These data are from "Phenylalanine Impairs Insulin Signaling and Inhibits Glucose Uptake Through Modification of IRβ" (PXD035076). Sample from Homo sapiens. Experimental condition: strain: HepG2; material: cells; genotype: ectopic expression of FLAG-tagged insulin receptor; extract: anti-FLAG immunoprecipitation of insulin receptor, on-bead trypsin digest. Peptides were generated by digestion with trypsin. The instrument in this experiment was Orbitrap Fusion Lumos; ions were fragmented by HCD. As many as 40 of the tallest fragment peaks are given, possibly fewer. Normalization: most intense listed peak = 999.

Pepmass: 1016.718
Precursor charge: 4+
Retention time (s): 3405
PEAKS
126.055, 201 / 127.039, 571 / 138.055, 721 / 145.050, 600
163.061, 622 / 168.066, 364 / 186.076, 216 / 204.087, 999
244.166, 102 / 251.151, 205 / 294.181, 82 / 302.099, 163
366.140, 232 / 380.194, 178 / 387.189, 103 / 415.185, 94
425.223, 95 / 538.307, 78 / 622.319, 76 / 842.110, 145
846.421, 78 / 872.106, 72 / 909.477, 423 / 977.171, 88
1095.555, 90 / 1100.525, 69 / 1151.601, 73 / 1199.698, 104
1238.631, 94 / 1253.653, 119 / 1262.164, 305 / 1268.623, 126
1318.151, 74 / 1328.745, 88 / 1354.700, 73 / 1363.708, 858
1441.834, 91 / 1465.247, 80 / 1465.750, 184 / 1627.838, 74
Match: LHELEN(+1540.53)C(+57.02)SVIEGHLQILLMFK
Reliability: probable
Mods: an N-glycan of composition HexNAc2Hex7 on N6 and carbamidomethylation on C7
Bond coverage: 9 of 20
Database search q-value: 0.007
Protein: Insulin receptor (INSR, P06213)
Precursor neutral mass: 4062.843 Da
Residues whose order the peaks leave open: L1-H2, L4-E5, N6-V9, G12-L17, F20-K21
Identified fragments:
  138.055 HexNAc fragment
  168.066 HexNAc-2H2O
  186.076 HexNAc-H2O
  204.087 HexNAc
  251.151 b2
  294.181 y2
  366.140 HexHexNAc
  380.194 b3
  425.223 y3
  538.307 y4
  622.319 b5
  909.477 Y1^3
  977.171 Y2^3
  1199.698 y10
  1262.164 Y0^2
  1328.745 y11
  1363.708 Y1^2
  1441.834 y12
  1465.247 Y2^2
  1465.750 Y2^2 M+1